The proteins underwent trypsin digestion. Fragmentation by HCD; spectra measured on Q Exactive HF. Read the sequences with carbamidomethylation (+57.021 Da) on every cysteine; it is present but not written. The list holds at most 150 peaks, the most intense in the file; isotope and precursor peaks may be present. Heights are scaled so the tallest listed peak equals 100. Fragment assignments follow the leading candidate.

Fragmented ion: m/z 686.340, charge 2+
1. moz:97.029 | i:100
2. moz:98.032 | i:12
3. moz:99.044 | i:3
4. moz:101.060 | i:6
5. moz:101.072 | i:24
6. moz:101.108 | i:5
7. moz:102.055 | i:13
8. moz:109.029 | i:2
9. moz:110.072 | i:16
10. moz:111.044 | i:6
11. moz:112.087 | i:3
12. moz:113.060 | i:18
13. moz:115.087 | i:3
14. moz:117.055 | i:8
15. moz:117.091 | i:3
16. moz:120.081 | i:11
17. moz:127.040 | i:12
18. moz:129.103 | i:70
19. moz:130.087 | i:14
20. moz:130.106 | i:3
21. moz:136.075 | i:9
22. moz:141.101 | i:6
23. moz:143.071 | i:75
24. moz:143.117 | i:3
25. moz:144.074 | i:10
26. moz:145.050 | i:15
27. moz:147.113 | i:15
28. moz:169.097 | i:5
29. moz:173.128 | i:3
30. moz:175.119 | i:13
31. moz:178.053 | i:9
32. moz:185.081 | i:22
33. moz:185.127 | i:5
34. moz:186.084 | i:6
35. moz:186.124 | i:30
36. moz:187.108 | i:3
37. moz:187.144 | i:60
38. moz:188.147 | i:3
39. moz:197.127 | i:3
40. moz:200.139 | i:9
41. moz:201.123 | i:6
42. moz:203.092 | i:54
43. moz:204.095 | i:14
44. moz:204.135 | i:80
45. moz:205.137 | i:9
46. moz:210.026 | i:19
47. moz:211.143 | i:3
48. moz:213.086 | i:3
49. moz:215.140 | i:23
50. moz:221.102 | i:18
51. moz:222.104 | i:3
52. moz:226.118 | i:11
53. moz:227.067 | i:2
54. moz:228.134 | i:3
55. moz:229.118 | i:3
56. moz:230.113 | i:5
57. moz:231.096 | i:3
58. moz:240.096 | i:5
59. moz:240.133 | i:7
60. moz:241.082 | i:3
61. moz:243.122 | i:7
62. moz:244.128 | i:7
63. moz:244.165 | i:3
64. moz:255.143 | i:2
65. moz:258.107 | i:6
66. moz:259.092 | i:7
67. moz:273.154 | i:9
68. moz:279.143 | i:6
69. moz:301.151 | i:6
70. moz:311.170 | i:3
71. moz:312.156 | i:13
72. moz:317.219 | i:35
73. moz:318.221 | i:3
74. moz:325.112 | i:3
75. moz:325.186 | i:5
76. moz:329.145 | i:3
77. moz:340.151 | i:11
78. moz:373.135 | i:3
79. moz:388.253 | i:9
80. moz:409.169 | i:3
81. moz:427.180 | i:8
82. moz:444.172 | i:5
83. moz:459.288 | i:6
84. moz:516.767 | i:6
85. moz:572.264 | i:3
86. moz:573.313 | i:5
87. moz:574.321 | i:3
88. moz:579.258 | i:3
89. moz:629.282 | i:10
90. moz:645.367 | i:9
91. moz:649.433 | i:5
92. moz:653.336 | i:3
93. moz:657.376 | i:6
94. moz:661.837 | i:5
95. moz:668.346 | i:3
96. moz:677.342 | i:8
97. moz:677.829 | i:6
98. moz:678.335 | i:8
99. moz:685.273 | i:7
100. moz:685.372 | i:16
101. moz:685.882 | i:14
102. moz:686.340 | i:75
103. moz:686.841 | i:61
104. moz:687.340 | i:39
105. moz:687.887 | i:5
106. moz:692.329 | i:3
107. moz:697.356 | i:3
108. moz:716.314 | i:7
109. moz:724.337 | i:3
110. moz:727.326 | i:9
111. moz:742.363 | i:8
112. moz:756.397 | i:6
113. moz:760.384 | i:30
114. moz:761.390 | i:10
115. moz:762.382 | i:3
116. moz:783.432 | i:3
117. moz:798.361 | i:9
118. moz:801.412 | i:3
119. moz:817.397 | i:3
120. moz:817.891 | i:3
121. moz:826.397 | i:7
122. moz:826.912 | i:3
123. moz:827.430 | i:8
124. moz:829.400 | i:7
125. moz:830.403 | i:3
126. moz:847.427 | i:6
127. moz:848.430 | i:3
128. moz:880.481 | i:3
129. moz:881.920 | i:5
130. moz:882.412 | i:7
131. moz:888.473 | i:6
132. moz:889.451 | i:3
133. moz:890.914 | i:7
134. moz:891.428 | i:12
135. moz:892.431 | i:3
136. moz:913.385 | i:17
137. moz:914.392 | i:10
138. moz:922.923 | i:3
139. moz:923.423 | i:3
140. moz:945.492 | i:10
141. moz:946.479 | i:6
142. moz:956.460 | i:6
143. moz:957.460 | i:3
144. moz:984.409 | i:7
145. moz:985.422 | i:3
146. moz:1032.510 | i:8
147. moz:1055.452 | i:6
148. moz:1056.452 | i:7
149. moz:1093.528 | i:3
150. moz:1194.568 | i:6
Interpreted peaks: 101.07 -> Q immonium; 101.11 -> K immonium; 129.10 -> y1-H2O+; 130.09 -> y1-NH3+; 130.11 -> y1-H2O+ isotope; 147.11 -> y1+; 186.12 -> y2-H2O+; 187.11 -> y2-NH3+; 204.14 -> y2+; 205.14 -> y2+ isotope; 227.07 -> b2+; 255.14 -> int SGK-H2O; 258.11 -> int ADA; 273.15 -> int SGK; 301.15 -> int GKD; 312.16 -> a3+; 317.22 -> y3+; 318.22 -> y3+ isotope; 329.15 -> int ADAA; 340.15 -> b3+; 373.14 -> int DADA; 388.25 -> y4+; 409.17 -> b4-H2O+; 427.18 -> b4+; 459.29 -> y5+; 516.77 -> y11++; 573.31 -> y12++; 645.37 -> y7+; 677.34 -> precursor-H2O++; 677.83 -> precursor-NH3++; 678.34 -> precursor-NH3++ isotope; 686.34 -> precursor++; 686.84 -> precursor++ isotope; 687.34 -> precursor++ 2nd isotope; 727.33 -> b7+; 742.36 -> y8-H2O+; 760.38 -> y8+; 761.39 -> y8+ isotope; 798.36 -> b8+; 888.47 -> y9+; 913.39 -> b9+; 914.39 -> b9+ isotope; 945.49 -> y10+; 984.41 -> b10+; 1032.51 -> y11+; 1055.45 -> b11+; 1056.45 -> b11+ isotope
Sequence: [-17.0265]-QDISGKDADAALGK
How sure: 99%
PTMs: cyclisation to pyroglutamate on the N-terminus; Monoisotopic mass: 1370.6678 Da; Share of listed intensity explained: 44%; Cleavages seen: 12 of 13; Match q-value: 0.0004; Residues the ladder does not order: Q1-D2